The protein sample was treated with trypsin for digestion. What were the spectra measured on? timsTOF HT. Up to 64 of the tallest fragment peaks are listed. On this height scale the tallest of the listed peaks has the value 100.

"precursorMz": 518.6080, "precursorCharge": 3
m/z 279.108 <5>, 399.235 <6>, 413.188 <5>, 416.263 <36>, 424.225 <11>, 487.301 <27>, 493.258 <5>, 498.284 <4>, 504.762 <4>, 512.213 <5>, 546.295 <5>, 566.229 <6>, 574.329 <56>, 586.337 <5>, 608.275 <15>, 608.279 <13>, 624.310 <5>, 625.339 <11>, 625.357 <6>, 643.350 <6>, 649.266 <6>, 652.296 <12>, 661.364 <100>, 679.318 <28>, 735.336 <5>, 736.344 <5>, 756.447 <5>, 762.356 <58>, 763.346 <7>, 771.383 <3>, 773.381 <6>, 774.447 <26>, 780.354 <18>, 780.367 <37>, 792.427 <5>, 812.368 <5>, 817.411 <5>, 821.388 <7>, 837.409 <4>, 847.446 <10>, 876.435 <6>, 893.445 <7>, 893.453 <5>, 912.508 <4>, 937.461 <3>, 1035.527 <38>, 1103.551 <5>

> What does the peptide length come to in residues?
Residue count: 15.

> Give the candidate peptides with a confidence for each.
IHNQDATLSSAGALR (0.99)

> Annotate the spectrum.
399.235  y4-NH3
416.263  y4
487.301  y5
493.258  b4
574.329  y6
608.279  b5
643.350  y7-H2O
661.364  y7
679.318  b6
756.447  y8-H2O
762.356  b7-H2O
763.346  b7-NH3
774.447  y8
780.367  b7
876.435  b8-NH3
893.445  b8

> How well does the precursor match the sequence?
Error +4.1 ppm vs. calculated m/z 518.6059.

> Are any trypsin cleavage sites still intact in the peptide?
No.

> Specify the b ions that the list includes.
b4, b5, b6, b7 and b8.

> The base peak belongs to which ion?
At m/z 661.364 the ion is y7, which denotes the last 7 residues (SSAGALR), charge 1+.